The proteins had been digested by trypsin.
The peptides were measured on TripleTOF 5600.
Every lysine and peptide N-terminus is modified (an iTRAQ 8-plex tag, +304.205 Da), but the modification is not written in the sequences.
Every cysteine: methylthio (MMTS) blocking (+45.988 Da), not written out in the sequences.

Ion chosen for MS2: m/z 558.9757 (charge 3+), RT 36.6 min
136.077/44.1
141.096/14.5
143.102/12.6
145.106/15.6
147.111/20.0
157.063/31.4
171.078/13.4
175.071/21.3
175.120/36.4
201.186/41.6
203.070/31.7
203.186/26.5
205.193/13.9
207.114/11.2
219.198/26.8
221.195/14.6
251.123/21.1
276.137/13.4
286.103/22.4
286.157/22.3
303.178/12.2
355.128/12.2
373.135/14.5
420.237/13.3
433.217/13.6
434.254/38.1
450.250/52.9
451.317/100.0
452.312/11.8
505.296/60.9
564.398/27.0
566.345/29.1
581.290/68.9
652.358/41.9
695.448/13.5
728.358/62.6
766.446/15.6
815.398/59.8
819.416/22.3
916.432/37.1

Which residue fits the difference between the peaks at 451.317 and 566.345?
The distance between the peaks is 115.028, which fits the residue mass of aspartate (D), 115.027.

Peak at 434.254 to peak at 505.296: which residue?
The match is alanine (A): gap 71.042, residue mass 71.037.

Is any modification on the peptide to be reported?
The answer is no.

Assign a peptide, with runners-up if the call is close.
EAFLNTEDK
Est. probability: 98%
Not ruled out: -

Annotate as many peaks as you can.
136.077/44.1 ?
141.096/14.5 ?
143.102/12.6 ?
145.106/15.6 ?
147.111/20.0 ?
157.063/31.4 ?
171.078/13.4 ?
175.071/21.3 ?
175.120/36.4 ?
201.186/41.6 ?
203.070/31.7 ?
203.186/26.5 ?
205.193/13.9 ?
207.114/11.2 ?
219.198/26.8 ?
221.195/14.6 ?
251.123/21.1 ?
276.137/13.4 ?
286.103/22.4 ?
286.157/22.3 ?
303.178/12.2 ?
355.128/12.2 ?
373.135/14.5 ?
420.237/13.3 ?
433.217/13.6 ?
434.254/38.1 b1
450.250/52.9 ?
451.317/100.0 y1
452.312/11.8 ?
505.296/60.9 b2
564.398/27.0 ?
566.345/29.1 y2
581.290/68.9 ?
652.358/41.9 b3
695.448/13.5 ?
728.358/62.6 ?
766.446/15.6 ?
815.398/59.8 ?
819.416/22.3 ?
916.432/37.1 ?

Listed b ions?
b1, b2 and b3.

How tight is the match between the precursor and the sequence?
The deviation from the calculated m/z of 558.9768 is -2.0 ppm.

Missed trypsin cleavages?
The peptide contains none.

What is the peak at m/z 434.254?
m/z 434.254 represents b1, namely the first residue (E), charge 1+.